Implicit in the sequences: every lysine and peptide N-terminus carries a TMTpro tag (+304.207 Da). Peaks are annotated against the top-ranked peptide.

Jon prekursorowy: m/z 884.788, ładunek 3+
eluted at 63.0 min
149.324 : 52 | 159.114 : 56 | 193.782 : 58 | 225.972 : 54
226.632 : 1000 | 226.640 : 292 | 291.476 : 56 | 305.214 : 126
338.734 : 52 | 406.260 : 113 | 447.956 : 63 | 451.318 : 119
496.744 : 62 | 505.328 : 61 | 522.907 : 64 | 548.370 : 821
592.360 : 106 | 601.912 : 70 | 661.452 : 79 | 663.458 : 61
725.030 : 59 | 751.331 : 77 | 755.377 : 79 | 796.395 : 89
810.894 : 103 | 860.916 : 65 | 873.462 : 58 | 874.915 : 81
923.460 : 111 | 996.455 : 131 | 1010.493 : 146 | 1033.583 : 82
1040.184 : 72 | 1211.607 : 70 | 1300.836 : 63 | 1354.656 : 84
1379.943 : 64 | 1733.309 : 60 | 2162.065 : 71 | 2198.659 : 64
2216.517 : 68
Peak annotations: 451.318 y1 | 548.370 y2 | 661.452 y3 | 1033.583 y6 | 406.260 b1 | 505.328 b2 | 592.360 b3 | 923.460 b6 | 1010.493 b7 | 1354.656 b11 | 874.915 b14^2 | 996.455 b16^2 | 305.214 cleaved tag
Top hit: TVSSEDSLSSGHQENELPK - very strong
Modifications: only the fixed ones; Calculated mass: 2651.3535 Da; Explained intensity: 41%; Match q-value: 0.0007; Protein match: Cardiac-enriched FHL2-interacting protein (CEFIP, D3Z1D3); Protein positions: 874-892; Observed mass: 2651.342 Da

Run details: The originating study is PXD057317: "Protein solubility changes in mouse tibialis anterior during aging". Sample species: Mus musculus. Recorded for this sample: material: tibialis anterior muscle; fraction: 42. The peptides come from proteins digested with trypsin. The instrument was Orbitrap Exploris 480, and the fragmentation method was HCD.